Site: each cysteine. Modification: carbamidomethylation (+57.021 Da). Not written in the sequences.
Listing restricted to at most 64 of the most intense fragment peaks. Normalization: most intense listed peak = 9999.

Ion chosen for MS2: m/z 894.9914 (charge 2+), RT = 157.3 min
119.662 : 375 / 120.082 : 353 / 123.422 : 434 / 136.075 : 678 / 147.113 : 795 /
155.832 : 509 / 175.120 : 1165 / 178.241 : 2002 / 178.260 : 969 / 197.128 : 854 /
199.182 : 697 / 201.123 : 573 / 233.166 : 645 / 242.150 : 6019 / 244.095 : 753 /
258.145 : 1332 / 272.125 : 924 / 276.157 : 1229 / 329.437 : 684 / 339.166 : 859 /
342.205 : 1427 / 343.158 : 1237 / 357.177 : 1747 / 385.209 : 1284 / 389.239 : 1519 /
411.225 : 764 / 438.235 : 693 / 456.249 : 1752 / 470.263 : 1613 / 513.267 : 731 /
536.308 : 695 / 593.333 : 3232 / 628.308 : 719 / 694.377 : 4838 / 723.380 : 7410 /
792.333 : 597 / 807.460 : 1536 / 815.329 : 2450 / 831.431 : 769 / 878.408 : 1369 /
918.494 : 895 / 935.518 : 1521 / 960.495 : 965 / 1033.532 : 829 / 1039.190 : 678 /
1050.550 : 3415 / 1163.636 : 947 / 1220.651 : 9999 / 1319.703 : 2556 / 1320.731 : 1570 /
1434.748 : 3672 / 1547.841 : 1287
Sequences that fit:
1) GAILDVGLDQITGFIEK (prob. 99%)
Precursor mass error: +0.7 ppm
Protein: rRNA biogenesis protein RRP5 (let-716, Q18038)
Species: Caenorhabditis elegans
Neutral mass: 1787.968 Da
Annotation:
147.113	y1
276.157	y2
389.239	y3
536.308	y4
593.333	y5
694.377	y6
807.460	y7
935.518	y8
1050.550	y9
1163.636	y10
1220.651	y11
1319.703	y12
1434.748	y13
1547.841	y14
242.150	b3
470.263	b5
258.145	y2-18
918.494	y8-17
1033.532	y9-17
272.125	DVG internal
342.205	ILD internal
357.177	LDQ internal
385.209	LDVG internal
120.082	F immonium

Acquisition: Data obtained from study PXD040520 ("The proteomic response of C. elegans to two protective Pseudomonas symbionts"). Taxonomy: Caenorhabditis elegans. Sample conditions: material: whole body; genotype: wild type; treatment: Escherichia coli OP50 (control); time: 12 h post L4 (young adult); medium: peptone-free medium plates. The enzyme used for digestion was trypsin. For these measurements the instrument was Orbitrap Fusion Lumos and fragmentation was done by HCD.